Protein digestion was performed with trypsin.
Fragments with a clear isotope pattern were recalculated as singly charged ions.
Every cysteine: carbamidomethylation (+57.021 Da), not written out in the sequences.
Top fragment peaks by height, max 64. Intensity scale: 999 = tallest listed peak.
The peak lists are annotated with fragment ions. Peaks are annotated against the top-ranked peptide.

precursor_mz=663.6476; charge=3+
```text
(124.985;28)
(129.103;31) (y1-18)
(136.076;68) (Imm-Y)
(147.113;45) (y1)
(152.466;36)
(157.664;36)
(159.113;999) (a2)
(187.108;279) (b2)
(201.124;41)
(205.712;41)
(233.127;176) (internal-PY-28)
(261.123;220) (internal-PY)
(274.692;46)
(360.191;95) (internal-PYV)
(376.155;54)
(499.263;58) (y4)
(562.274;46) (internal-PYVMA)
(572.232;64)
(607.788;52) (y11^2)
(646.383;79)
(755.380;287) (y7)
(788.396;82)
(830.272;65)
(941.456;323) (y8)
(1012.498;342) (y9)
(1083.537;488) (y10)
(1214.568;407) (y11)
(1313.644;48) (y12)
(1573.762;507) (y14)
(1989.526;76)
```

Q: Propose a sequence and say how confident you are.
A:
1) SVNDPYVMAAWGAQHNTK | 99%